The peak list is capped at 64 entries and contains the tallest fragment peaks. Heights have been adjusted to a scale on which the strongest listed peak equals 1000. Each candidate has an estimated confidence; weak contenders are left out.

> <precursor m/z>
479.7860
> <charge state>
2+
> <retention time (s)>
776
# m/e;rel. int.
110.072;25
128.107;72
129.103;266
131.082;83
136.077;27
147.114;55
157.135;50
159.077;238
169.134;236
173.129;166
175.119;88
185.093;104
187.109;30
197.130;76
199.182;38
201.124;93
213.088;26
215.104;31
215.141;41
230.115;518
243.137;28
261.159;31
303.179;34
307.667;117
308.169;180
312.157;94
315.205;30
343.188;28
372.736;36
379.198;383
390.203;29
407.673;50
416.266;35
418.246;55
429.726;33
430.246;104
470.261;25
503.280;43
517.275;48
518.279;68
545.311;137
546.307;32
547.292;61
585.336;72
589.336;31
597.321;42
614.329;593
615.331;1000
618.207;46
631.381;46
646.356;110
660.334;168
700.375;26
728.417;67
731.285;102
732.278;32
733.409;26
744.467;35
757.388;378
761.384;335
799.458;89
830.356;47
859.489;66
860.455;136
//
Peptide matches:
1. VDLKIENK: 90%
Mods: none | Elemental formula: C42H75N11O14 | Calculated mass: 957.5495 Da | Precursor mass error: +8.3 ppm | Share of listed intensity explained: 11% | Bond coverage: 7 of 7 | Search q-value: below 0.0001 | Organism: Methanococcus maripaludis | Residues the ladder does not order: none
Fragment annotation: 147.114 is y1 | 261.159 is y2 | 390.203 is y3 | 503.280 is y4 | 631.381 is y5 | 744.467 is y6 | 372.736 is y6^2+ | 859.489 is y7 | 430.246 is y7^2+ | 215.104 is b2 | 129.103 is y1-18 | 243.137 is y4-18^2+ | 187.109 is a2

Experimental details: The study covers Nitratidesulfovibrio vulgaris str. Hildenborough and Methanococcus maripaludis S2. Recorded for this sample: material: whole cells; medium: CCMA medium, anaerobic, 37 °C; time: stationary phase. The proteins had been digested by trypsin. Mass spectrometer: Orbitrap Exploris 480. Fragmentation method: HCD.